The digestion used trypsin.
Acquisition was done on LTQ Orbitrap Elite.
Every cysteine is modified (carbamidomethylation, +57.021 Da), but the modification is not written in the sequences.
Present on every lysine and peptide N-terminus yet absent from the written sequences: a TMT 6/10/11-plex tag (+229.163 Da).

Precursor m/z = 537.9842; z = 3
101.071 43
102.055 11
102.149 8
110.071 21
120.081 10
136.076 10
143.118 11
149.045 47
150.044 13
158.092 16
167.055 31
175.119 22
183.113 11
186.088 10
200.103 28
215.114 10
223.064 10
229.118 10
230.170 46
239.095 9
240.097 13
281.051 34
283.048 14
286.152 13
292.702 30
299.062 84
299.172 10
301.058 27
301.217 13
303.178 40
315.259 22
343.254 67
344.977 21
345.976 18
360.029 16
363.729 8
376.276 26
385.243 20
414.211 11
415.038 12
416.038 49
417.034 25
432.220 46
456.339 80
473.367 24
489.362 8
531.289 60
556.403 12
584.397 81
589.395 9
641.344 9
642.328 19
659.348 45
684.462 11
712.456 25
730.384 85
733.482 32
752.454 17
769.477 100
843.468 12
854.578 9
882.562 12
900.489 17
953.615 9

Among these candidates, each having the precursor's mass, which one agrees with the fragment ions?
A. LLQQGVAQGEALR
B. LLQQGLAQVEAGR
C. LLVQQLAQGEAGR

Pick B, LLQQGLAQVEAGR.

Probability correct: 0.99
Explained peaks: b5 = 769.477 | y7 = 730.384 | b3 = 584.397 | b2 = 456.339 | b1 = 343.254 | y5 = 531.289 | cleaved tag = 230.170 | y4 = 432.220 | y6 = 659.348 | immonium Q = 101.071 | y3 = 303.178 | internal AQ = 200.103 | b4 = 712.456 | a1 = 315.259 | y1 = 175.119 | b5-NH3 = 752.454 | y9 = 900.489 | y1-NH3 = 158.092 | y3-NH3 = 286.152 | b6 = 882.562 | y8 = 843.468 | a3 = 556.403 | a4 = 684.462 | y4-H2O = 414.211 | immonium E = 102.055 | internal QG = 186.088 | internal QGL = 299.172 | internal VE = 229.118 | y2-NH3 = 215.114